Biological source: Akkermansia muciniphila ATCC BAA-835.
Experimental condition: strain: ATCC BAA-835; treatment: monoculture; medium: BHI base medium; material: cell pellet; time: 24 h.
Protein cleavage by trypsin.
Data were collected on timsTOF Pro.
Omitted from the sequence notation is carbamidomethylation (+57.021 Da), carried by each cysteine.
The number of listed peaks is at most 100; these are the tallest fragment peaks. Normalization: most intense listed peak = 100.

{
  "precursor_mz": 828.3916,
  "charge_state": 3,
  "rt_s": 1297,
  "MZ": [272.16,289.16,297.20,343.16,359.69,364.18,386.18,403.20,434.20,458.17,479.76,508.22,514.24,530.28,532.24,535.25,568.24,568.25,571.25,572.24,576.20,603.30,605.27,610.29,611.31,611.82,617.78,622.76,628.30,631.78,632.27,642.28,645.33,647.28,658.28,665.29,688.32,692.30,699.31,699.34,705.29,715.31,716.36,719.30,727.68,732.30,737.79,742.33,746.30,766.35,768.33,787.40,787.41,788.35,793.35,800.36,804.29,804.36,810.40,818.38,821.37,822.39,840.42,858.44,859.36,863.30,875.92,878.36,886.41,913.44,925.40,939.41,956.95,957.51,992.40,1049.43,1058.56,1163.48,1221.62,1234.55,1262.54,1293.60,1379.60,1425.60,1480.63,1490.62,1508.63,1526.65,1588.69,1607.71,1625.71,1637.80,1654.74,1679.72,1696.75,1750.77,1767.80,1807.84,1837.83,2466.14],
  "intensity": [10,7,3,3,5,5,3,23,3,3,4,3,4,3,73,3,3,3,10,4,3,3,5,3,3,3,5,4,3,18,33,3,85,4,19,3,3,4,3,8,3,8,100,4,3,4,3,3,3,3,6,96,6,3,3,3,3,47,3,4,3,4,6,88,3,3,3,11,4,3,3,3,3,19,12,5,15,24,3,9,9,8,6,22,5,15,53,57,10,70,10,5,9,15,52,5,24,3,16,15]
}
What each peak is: 272.16: int. TVA | 289.16: y2 | 343.16: b4 | 364.18: int. VYT | 386.18: y3-NH3 | 403.20: y3 | 434.20: int. GNVY | 514.24: y4-H2O | 532.24: y4 | 571.25: b6 | 611.31: y11++ | 611.82: y11++ 13C | 628.30: y5-NH3 | 645.33: y5 | 658.28: b7 | 699.34: y6-NH3 | 715.31: b8 | 716.36: y6 | 787.40: y7 | 822.39: prec-H2O+++ | 840.42: y8-H2O | 858.44: y8 | 875.92: y16-H2O++ | 878.36: b9 | 913.44: y17++ | 956.95: y18++ | 957.51: y9 | 992.40: b10 | 1049.43: b11 | 1058.56: y10 | 1163.48: b12 | 1221.62: y11 | 1234.55: a13 | 1262.54: b13 | 1425.60: b14 | 1508.63: b15-H2O | 1526.65: b15 | 1607.71: b16-H2O | 1625.71: b16 | 1679.72: b17-NH3 | 1696.75: b17 | 1750.77: b18-NH3 | 1767.80: b18 | 1807.84: y17-H2O
Rank 1: GIDGPMSGYNGNVYTVAAALENNR
Confidence: 99%
Alternative assignments: none found
Intensity explained: 75%
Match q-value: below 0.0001
Species: Akkermansia muciniphila
Measured neutral mass: 2482.153 Da